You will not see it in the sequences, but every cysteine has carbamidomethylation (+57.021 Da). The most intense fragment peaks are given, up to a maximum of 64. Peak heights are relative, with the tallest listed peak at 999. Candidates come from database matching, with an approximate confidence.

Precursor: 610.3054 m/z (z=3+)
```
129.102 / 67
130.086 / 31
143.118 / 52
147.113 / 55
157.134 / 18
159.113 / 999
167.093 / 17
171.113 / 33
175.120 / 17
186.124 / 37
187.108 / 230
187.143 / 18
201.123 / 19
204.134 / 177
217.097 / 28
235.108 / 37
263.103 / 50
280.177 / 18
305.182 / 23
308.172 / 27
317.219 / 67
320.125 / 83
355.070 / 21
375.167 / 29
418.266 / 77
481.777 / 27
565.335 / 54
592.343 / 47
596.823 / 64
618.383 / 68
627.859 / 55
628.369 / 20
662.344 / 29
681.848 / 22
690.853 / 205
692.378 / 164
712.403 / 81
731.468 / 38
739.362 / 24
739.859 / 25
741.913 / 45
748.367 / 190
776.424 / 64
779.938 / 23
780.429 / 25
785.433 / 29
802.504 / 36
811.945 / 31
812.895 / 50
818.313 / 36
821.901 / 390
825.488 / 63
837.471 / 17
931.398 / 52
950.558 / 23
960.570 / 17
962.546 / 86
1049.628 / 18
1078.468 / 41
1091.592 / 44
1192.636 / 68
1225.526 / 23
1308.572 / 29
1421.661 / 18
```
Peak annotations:
* 129.10 = y1-H2O
* 130.09 = y1-NH3
* 143.12 = internal LG-CO
* 147.11 = y1
* 159.11 = y3++
* 171.11 = internal LG
* 186.12 = y2-H2O
* 187.11 = b2
* 201.12 = y4-NH3++
* 204.13 = y2
* 235.11 = internal FD-CO
* 263.10 = internal FD
* 317.22 = y3
* 320.13 = internal FDG
* 418.27 = y4
* 481.78 = y8++
* 565.34 = y5
* 596.82 = y10++
* 662.34 = y11++
* 681.85 = y12-H2O++
* 690.85 = y12++
* 712.40 = y6
* 739.36 = y13-H2O++
* 739.86 = y13-NH3++
* 748.37 = y13++
* 812.90 = y14-H2O++
* 821.90 = y14++
* 825.49 = y7
* 962.55 = y8
* 1091.59 = y9
* 1192.64 = y10
Interpretation: SVFDGMTEHLFFTLGK (high)
Formula: C85H125N19O24S | Error: +4.3 ppm | Backbone bonds with an ion: 14 of 15 | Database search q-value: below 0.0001 | Measured neutral mass: 1827.894 Da | Residues whose order the peaks leave open: S1-V2

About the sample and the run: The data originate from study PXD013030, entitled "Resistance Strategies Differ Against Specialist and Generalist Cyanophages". Sample conditions: organism: Synechococcus; treatment: cyanophage infection. The proteins underwent trypsin digestion. Peptides were fragmented with HCD and the spectra were recorded on Q Exactive.